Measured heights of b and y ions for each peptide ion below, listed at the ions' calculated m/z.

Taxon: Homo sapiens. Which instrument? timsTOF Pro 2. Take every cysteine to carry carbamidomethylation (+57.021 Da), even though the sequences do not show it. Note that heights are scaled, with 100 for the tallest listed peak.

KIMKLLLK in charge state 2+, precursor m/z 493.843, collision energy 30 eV
260.197 60 y(2)
373.227 12 b(3)
373.281 26 y(3)
486.365 27 y(4)
501.322 11 b(4)
614.406 12 b(5)
614.460 15 y(5)
745.500 100 y(6)
840.574 11 b(7)
858.585 30 y(7)

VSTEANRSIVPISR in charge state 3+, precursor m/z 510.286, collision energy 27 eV
417.198 13 b(4)
472.288 42 y(4)
556.830 10 y(10) 2+
671.875 100 y(12) 2+
715.392 39 y(13) 2+
771.472 10 y(7)

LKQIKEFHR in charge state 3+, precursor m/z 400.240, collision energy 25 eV
242.186 43 b(2)
312.178 100 y(2)
358.696 37 y(5) 2+
370.245 54 b(3)
370.737 60 b(6) 2+
459.246 63 y(3)
479.267 20 y(7) 2+
543.314 47 y(8) 2+
588.289 73 y(4)
716.384 10 y(5)
829.468 44 y(6)
957.526 25 y(7)

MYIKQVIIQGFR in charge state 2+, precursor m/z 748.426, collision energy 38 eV
295.111 57 b(2)
322.187 24 y(2)
379.209 40 y(3)
408.195 13 b(3)
507.267 34 y(4)
536.290 36 b(4)
620.352 20 y(5)
664.349 30 b(5)
733.436 37 y(6)
763.417 18 b(6)
832.504 27 y(7)
876.501 22 b(7)
960.562 100 y(8)
1088.657 22 y(9)
1201.742 13 y(10)
1321.734 6 b(11)

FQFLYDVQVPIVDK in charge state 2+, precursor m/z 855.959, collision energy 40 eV
262.140 22 y(2)
276.134 83 b(2)
361.208 43 y(3)
423.203 90 b(3)
536.287 40 b(4)
571.345 100 y(5)
670.413 25 y(6)
699.350 32 b(5)
798.472 37 y(7)
897.540 13 y(8)
913.445 44 b(7)
1012.567 46 y(9)
1041.504 10 b(8)
1175.631 56 y(10)
1288.715 36 y(11)
1435.783 20 y(12)

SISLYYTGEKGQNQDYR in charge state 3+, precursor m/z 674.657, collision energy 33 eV
201.123 29 b(2)
338.182 73 y(2)
504.746 68 y(8) 2+
569.268 41 y(9) 2+
581.268 12 y(4)
597.779 60 y(10) 2+
648.302 81 y(11) 2+
695.311 75 y(5)
729.834 67 y(12) 2+
811.366 100 y(13) 2+
823.369 10 y(6)
867.908 12 y(14) 2+
880.391 10 y(7)
911.424 50 y(15) 2+
1008.486 41 y(8)
1194.550 11 y(10)
1295.597 32 y(11)
1458.661 21 y(12)

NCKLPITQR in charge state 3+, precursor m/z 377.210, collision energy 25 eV
275.081 16 b(2)
303.178 36 y(2)
307.160 64 b(5) 2+
307.685 100 y(5) 2+
404.225 75 y(3)
414.226 17 b(7) 2+
516.260 83 b(4)
517.309 67 y(4)
614.362 33 y(5)
727.446 16 y(6)